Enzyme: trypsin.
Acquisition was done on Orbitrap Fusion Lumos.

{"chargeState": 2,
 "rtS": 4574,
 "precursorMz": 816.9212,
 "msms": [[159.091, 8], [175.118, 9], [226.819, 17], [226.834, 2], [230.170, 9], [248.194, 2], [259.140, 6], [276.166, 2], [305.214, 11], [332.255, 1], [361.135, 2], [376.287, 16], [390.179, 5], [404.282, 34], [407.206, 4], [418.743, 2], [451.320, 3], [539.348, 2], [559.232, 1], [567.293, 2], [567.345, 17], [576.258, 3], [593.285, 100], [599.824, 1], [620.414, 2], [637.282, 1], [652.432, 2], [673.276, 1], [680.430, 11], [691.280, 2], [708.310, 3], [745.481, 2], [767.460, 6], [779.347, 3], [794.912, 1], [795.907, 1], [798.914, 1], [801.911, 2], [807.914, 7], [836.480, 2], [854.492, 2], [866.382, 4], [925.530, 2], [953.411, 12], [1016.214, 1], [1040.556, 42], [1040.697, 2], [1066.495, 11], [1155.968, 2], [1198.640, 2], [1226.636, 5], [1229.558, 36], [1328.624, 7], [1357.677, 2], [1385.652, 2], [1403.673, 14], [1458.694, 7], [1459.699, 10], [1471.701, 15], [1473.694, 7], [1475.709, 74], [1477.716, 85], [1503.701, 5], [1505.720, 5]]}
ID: (tmtpro)-VYLSSADWMTR
Match probability: 0.99
Competing matches: -
Chemical formula: C67[13C]7H114N16[15N]2O21S
Calculated mass: 1631.8302 Da
Bonds covered: 10 of 10
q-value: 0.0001
Stretches of unproven order: none
Peak labels: y1 at 175.118 | y2 at 276.166 | y3 at 407.206 | y4 at 593.285 | y5 at 708.310 | y6 at 779.347 | y6^2 at 390.179 | y7 at 866.382 | y8 at 953.411 | y9 at 1066.495 | y10 at 1229.558 | b1 at 404.282 | b2 at 567.345 | b3 at 680.430 | b4 at 767.460 | b5 at 854.492 | b6 at 925.530 | b7 at 1040.556 | b8 at 1226.636 | b9 at 1357.677 | y2-17 at 259.140 | y4-17 at 576.258 | y5-17 at 691.280 | b5-18 at 836.480 | a1 at 376.287 | a2 at 539.348 | a3 at 652.432 | a8 at 1198.640 | prec-18^2 at 807.914 | internal-SSAD at 361.135 | imm. W at 159.091 | intact tag at 305.214